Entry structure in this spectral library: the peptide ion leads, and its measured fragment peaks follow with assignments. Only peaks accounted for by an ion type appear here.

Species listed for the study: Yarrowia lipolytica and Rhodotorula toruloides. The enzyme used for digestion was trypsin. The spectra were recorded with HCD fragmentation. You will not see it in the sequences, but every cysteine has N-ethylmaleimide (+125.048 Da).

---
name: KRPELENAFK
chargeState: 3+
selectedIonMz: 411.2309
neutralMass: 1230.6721
peaks:
  120.080: 999  # F immonium
  129.101: 505  # y1-H2O
  130.085: 410  # y1-NH3
  147.112: 493  # y1
  186.087: 115  # NA internal
  199.106: 132  # PE-CO internal
  227.102: 153  # PE internal
  247.639: 259  # b4-NH3++
  254.160: 92  # RP internal
  268.176: 465  # b2-NH3
  294.180: 396  # y2
  297.118: 105  # ENA-H2O internal
  304.180: 166  # b5-NH3++
  315.129: 104  # ENA internal
  333.154: 101  # NAF internal
  365.217: 194  # y3
  368.703: 145  # b6-NH3++
  405.555: 327  # precursor-NH3+++
  425.724: 261  # y7++
  434.237: 79  # b7++
  461.243: 121  # b8-NH3++
  462.237: 97  # y4-NH3
  469.753: 87  # b8++
  474.243: 93  # y8++
  479.261: 412  # y4
  494.271: 725  # b4-NH3
  511.298: 124  # b4
  552.296: 244  # y9++
  590.293: 137  # y5-H2O
  607.355: 354  # b5-NH3
  608.304: 324  # y5
  721.389: 122  # y6
  736.399: 261  # b6-NH3
  753.427: 137  # b6
  850.438: 239  # y7
  921.477: 94  # b8-NH3
  938.504: 95  # b8
Assignment confidence: very high, 99%